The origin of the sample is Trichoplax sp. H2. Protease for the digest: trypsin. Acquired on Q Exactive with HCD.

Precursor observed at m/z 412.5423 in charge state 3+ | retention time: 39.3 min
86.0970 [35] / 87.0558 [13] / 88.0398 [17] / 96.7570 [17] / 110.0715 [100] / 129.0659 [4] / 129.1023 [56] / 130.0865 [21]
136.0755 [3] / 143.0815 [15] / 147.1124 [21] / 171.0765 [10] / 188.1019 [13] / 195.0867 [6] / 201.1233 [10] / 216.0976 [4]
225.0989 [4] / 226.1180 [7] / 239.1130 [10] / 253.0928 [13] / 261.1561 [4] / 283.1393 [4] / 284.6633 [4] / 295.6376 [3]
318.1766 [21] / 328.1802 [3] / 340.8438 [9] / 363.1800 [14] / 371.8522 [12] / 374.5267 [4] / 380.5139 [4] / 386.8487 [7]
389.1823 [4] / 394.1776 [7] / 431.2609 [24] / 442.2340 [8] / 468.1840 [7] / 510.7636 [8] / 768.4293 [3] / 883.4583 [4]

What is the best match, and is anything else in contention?
NTHDISHLGNK
Match confidence: 99%

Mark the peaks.
  110.0715 imm H
  129.1023 y1-H2O
  86.0970 imm L/I
  431.2609 y4
  318.1766 y3
  147.1124 y1
  130.0865 y1-NH3
  88.0398 imm D
  87.0558 a1
  253.0928 int. HD
  188.1019 a2
  239.1130 int. TH
  201.1233 int. IS
  340.8438 y9^3
  442.2340 y8^2
  510.7636 y9^2
  468.1840 b4
  394.1776 b7-H2O^2
  284.6633 y5^2
  883.4583 y8
  374.5267 y10^3
  225.0989 int. SH
  216.0976 b2
  261.1561 y2
  328.1802 y6^2
  768.4293 y7